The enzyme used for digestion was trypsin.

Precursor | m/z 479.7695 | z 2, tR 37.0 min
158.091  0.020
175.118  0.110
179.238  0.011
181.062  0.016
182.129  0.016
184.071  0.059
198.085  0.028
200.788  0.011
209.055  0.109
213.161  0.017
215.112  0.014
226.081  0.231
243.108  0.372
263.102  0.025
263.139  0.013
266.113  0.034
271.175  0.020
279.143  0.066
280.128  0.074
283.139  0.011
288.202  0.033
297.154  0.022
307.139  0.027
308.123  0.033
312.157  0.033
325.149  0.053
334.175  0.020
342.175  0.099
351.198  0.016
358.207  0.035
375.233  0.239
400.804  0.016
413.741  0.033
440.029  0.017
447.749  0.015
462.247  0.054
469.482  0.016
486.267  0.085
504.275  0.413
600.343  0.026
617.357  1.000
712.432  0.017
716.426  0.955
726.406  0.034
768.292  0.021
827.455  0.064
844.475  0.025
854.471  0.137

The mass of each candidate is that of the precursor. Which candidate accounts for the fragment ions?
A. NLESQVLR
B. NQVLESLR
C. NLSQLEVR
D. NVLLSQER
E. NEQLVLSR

B
Matched fragment ions of the b and y series: 3 for A, 9 for B, 2 for C, 2 for D and 3 for E.

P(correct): 0.99
Fragment ions:
- 175.118: y1 +R
- 288.202: y2 +L
- 375.233: y3 +S
- 504.275: y4 +E
- 617.357: y5 +L
- 716.426: y6 +V
- 844.475: y7 +Q
- 243.108: b2 +NQ
- 342.175: b3 +V
- 158.091: y1-NH3
- 271.175: y2-NH3
- 358.207: y3-NH3
- 486.267: y4-H2O
- 827.455: y7-NH3
- 413.741: y7-H2O 2+
- 226.081: b2-NH3
- 325.149: b3-NH3
- 215.112: a2